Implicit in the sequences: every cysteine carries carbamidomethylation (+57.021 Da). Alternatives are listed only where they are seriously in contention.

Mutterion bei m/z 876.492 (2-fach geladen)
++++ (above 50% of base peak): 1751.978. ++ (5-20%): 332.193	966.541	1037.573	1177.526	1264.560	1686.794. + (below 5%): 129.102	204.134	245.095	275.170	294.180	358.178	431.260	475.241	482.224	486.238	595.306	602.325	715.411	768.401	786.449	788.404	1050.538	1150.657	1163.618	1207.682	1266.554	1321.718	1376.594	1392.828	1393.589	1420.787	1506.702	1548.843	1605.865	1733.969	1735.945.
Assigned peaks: {"y2+": 204.13, "y3+": 275.17, "y4+": 332.19, "y5+": 431.26, "y7+": 602.33, "y8+": 715.41, "y9+": 786.45, "b7+": 768.40, "b9+": 966.54, "b10+": 1037.57, "b11+": 1150.66, "b12+": 1207.68, "b13+": 1321.72, "b14+": 1420.79, "b16+": 1548.84, "b17+": 1605.87, "y1-H2O+": 129.10, "parent+": 1751.98}
Potential peptides:
1. (+27.99)-RPATSLNVVALGNVGAGK [0.30]
2. RPATS(+27.99)LNVVALGNVGAGK [0.30]
3. RPAT(+27.99)SLNVVALGNVGAGK [0.20]
Too few site-determining ions to place the modification firmly.

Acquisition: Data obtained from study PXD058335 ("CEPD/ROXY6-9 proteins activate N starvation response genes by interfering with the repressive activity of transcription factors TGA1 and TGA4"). The sample analysed here came from Arabidopsis thaliana. Digestion protease: trypsin. Instrument used: Q Exactive HF. Fragment m/z values are singly charged equivalents where a charge could be assigned, and as recorded otherwise.